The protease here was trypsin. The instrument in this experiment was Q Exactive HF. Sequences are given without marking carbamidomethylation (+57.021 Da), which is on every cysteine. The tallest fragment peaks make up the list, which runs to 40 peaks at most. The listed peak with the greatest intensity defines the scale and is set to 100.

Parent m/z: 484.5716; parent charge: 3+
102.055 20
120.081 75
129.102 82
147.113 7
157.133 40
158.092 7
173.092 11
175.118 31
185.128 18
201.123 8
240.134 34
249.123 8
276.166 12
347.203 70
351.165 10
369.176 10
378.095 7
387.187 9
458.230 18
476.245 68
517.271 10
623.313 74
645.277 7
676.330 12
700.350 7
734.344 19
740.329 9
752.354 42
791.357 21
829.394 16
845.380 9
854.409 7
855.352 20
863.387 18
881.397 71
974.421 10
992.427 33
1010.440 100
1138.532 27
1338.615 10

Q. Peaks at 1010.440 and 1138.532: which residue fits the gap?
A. The observed gap, 128.092, agrees with the residue mass of lysine (K), 128.095.

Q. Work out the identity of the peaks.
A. {"175.118": "y1 +R", "276.166": "y2 +T", "347.203": "y3 +A", "476.245": "y4 +E", "623.313": "y5 +F", "752.354": "y6 +E", "881.397": "y7 +E", "1010.440": "y8 +E", "1138.532": "y9 +K", "1338.615": "y11 +AE", "185.128": "b2 +LA", "700.350": "b6", "829.394": "b7 +E", "158.092": "y1-NH3", "458.230": "y4-H2O", "734.344": "y6-H2O", "863.387": "y7-H2O", "992.427": "y8-H2O", "157.133": "a2", "173.092": "internal AT", "369.176": "internal EKE-H2O", "387.187": "internal EKE", "102.055": "E immonium", "120.081": "F immonium"}

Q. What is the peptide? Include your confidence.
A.
- LAEKEEEFEATR, probability 0.99

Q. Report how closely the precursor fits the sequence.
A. The calculated m/z equals 484.5719; accordingly, the error equals -0.7 ppm.